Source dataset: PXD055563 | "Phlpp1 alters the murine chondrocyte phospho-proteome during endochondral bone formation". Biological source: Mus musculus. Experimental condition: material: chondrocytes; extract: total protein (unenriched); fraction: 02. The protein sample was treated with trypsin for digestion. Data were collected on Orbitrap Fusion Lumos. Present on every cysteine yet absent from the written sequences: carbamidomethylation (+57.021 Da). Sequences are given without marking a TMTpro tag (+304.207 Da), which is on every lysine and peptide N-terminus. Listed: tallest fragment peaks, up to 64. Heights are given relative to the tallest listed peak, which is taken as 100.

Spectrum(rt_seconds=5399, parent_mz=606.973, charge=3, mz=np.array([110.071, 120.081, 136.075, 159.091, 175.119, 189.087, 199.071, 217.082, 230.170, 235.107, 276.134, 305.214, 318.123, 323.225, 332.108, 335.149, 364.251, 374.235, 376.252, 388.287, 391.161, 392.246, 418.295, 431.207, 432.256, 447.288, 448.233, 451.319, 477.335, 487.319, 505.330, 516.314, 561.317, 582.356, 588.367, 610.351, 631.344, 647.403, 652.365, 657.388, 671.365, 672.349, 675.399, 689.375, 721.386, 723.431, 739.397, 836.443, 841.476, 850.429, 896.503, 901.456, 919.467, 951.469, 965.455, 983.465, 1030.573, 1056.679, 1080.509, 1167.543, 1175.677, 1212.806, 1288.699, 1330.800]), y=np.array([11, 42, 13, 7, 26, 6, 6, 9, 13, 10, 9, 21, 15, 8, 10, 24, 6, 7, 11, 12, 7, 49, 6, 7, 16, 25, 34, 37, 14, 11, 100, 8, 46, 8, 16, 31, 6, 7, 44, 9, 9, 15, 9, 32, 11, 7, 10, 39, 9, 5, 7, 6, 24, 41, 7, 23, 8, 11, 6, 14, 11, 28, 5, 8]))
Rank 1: SLM(+15.99)SEDFQLLCR [near certain, 99%]
Calculated monoisotopic mass: 1817.8976 Da | Precursor neutral mass: 1817.897 Da
Ion assignments: b2 = 505.33 | b1 = 392.25 | y4 = 561.32 | b3 = 652.37 | immonium F = 120.08 | y7 = 951.47 | y6 = 836.44 | y3 = 448.23 | y5 = 689.38 | y1 = 175.12 | y2 = 335.15 | b6-CH4SO = 919.47 | b6 = 983.47 | cleaved tag = 305.21 | b3-CH4SO = 588.37 | y5-NH3 = 672.35 | y2-NH3 = 318.12 | y9 = 1167.54 | a2 = 477.34 | b4-H2O = 721.39 | b2-H2O = 487.32 | internal SED = 332.11 | b4 = 739.40 | b4-CH4SO = 675.40 | internal FQ = 276.13 | internal SE = 217.08 | internal DFQ = 391.16 | y3-NH3 = 431.21 | b6-H2O = 965.46 | a1 = 364.25 | internal SE-CO = 189.09 | y8 = 1080.51 | internal SE-H2O = 199.07 | b5-H2O = 850.43